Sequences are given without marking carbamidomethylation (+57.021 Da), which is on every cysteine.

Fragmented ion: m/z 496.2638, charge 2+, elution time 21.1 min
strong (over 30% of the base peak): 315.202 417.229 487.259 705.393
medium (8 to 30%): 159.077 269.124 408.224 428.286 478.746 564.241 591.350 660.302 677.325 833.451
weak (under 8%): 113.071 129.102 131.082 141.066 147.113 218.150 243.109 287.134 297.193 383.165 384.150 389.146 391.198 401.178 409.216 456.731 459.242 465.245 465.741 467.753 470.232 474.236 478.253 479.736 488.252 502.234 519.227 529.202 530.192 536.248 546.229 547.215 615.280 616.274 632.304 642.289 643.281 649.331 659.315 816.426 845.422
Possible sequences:
- GTQNYIPAK [0.99]
Monoisotopic mass: 990.5134 Da; Matched intensity: 85%; Neutral mass: 990.513 Da; Order not shown by the fragments: none
Assigned peaks: y1 = 147.113 | y2 = 218.150 | y3 = 315.202 | y4 = 428.286 | y5 = 591.350 | y6 = 705.393 | y7 = 833.451 | y7^2 = 417.229 | y8^2 = 467.753 | b2 = 159.077 | b3 = 287.134 | b4 = 401.178 | b5 = 564.241 | b6 = 677.325 | b8 = 845.422 | y1-H2O = 129.102 | y3-H2O = 297.193 | y7-NH3 = 816.426 | y8-NH3^2 = 459.242 | b2-H2O = 141.066 | b3-H2O = 269.124 | b4-H2O = 383.165 | b4-NH3 = 384.150 | b5-H2O = 546.229 | b5-NH3 = 547.215 | b6-H2O = 659.315 | b6-NH3 = 660.302 | a2 = 131.082 | a5 = 536.248 | a6 = 649.331 | prec-H2O^2 = 487.259 | int(QN) = 243.109 | int(NYI) = 391.198 | int(NYIP) = 488.252

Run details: The sample: run type: standard. Dissociation method: HCD. The peptides are synthetic standards.